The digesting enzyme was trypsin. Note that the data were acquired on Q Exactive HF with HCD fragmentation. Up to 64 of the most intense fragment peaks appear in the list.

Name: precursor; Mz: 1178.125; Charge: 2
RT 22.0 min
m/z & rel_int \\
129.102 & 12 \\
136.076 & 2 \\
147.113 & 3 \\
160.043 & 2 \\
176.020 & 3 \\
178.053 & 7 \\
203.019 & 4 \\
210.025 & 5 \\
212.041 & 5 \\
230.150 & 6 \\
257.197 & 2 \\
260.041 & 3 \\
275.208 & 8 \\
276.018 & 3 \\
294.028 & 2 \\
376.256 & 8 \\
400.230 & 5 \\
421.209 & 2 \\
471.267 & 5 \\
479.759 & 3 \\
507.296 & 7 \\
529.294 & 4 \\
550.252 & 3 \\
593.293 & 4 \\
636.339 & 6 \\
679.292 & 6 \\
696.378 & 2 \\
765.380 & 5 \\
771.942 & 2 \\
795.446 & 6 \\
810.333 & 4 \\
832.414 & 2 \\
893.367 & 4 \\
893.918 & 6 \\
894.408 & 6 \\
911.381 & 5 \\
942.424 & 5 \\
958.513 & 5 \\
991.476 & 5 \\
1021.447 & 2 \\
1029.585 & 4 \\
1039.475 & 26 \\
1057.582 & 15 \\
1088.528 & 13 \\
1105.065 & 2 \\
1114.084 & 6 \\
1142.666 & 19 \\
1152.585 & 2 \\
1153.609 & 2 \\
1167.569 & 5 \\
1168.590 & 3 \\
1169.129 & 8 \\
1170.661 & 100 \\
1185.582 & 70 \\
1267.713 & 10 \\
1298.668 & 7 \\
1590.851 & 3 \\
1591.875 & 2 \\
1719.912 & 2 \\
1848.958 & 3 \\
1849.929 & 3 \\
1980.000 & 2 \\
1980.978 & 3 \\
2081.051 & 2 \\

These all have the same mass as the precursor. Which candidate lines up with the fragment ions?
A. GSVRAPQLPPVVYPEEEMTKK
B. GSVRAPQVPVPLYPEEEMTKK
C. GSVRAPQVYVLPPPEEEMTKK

Candidate C. Matching the b and y ions to the spectrum gives 17 for A, 18 for B and 26 for C.

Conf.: 99%
Fragment annotation:
129.102	y1-18
136.076	immonium Y
147.113	y1
230.150	TK internal
257.197	y2-18
275.208	y2
376.256	y3
400.230	b4
421.209	PPPE internal
471.267	b5
507.296	y4
529.294	b10^2
550.252	PPPEE internal
593.293	y10^2
636.339	y5
679.292	PPPEEE internal
696.378	b7
765.380	y6
795.446	b8
958.513	b9
991.476	y8
1029.585	a10
1057.582	b10
1088.528	y9
1105.065	b20^2
1142.666	a11
1167.569	y10-18
1170.661	b11
1185.582	y10
1267.713	b12
1298.668	y11
1590.851	b15
1719.912	b16
1848.958	b17
1980.000	b18
2081.051	b19